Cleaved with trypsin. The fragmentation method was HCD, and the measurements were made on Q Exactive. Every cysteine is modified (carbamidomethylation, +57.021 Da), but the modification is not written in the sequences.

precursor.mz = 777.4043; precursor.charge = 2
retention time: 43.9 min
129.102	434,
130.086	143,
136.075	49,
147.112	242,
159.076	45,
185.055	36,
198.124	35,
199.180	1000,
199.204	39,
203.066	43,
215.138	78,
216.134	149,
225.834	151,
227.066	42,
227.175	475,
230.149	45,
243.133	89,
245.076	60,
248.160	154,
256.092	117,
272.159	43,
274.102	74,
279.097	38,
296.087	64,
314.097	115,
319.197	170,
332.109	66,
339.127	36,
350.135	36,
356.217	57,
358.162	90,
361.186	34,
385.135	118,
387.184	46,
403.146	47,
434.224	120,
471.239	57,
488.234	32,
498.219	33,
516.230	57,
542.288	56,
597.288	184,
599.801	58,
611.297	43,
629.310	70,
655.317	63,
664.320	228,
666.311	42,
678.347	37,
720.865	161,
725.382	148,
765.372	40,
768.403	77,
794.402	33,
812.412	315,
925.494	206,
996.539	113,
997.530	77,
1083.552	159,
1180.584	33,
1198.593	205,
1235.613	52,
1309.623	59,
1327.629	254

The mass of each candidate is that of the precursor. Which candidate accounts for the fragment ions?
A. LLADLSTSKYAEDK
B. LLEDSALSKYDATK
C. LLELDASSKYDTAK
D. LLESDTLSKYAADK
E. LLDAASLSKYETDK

LLEDSALSKYDATK (B). b and y ion matches: 6 for A, 21 for B, 14 for C, 9 for D and 5 for E.

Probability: 0.99
Fragment matches: 129.102 [y1-H2O]; 130.086 [y1-NH3]; 136.075 [imm Y]; 147.112 [y1]; 159.076 [SA internal]; 185.055 [DS-H2O internal]; 198.124 [SK-H2O internal]; 199.180 [a2]; 203.066 [DS internal]; 215.138 [LE-CO internal]; 216.134 [SK internal]; 227.066 [ED-H2O internal]; 227.175 [b2]; 230.149 [y2-H2O]; 243.133 [LE internal]; 245.076 [ED internal]; 248.160 [y2]; 256.092 [DSA-H2O internal]; 272.159 [SAL internal]; 274.102 [DSA internal]; 279.097 [YD internal]; 314.097 [EDS-H2O internal]; 319.197 [y3]; 332.109 [EDS internal]; 350.135 [YDA internal]; 356.217 [b3]; 358.162 [LED internal]; 387.184 [DSAL internal]; 403.146 [EDSA internal]; 434.224 [y4]; 471.239 [b4]; 542.288 [y10++]; 597.288 [y5]; 599.801 [y11++]; 611.297 [b6-H2O]; 629.310 [b6]; 655.317 [y12-H2O++]; 664.320 [y12++]; 720.865 [y13++]; 725.382 [y6]; 768.403 [parent-H2O++]; 794.402 [y7-H2O]; 812.412 [y7]; 925.494 [y8]; 996.539 [y9]; 1083.552 [y10]; 1180.584 [y11-H2O]; 1198.593 [y11]; 1235.613 [b11]; 1309.623 [y12-H2O]; 1327.629 [y12]